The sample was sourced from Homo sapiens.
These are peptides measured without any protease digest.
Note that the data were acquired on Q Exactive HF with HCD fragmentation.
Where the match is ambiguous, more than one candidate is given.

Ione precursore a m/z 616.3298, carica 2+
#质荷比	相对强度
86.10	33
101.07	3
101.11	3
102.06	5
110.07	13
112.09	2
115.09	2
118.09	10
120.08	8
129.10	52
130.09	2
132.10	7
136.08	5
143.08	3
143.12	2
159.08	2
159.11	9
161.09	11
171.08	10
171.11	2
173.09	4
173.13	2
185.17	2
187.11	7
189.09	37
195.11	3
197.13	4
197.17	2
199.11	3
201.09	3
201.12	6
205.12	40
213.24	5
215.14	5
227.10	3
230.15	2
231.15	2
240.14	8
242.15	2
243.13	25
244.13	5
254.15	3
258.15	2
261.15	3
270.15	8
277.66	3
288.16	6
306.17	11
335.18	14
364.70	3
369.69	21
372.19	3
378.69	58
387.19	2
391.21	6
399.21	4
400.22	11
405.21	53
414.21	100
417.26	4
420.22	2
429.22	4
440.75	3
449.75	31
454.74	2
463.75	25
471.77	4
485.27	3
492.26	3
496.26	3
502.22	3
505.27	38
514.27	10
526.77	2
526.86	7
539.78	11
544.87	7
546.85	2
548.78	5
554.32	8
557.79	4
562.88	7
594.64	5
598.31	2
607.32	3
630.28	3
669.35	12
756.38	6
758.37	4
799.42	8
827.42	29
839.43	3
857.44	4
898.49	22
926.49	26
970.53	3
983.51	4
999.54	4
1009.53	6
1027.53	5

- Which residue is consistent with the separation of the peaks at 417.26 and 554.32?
  Difference 137.06, in line with histidine (H) (residue mass 137.06).

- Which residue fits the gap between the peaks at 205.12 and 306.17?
  Observed difference: 101.05. Matching residue: threonine (T). Residue mass: 101.05.

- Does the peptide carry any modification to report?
  None to report.

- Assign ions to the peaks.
  414.21 b7 2+, 378.69 b6 2+, 405.21 b7-H2O 2+, 205.12 y2, 505.27 b9-H2O 2+, 189.09 internal TS, 86.10 imm. L/I, 827.42 b7, 926.49 b8, 463.75 b8 2+, 898.49 a8, 369.69 b6-H2O 2+, 335.18 b5 2+, 110.07 imm. H, 669.35 b5, 161.09 internal TS-CO, 306.17 y3, 118.09 y1, 514.27 b9 2+, 171.08 internal TS-H2O, 554.32 b4, 799.42 a7, 120.08 imm. F, 240.14 internal SAV-H2O, 187.11 y2-H2O, 288.16 y3-H2O, 1009.53 b9-H2O, 756.38 b6, 201.12 internal VT, 1027.53 b9, 548.78 b10-H2O 2+, 557.79 b10 2+, 999.54 a9, 417.26 b3, 607.32 precursor-H2O 2+, 258.15 internal SAV, 159.08 internal SA, 171.11 internal AV, 173.13 internal VT-CO, 112.09 imm. R-NH3, 454.74 b8-H2O 2+, 143.12 internal AV-CO

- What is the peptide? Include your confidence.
  RLFHDSAVTSV
Estimated confidence: 99%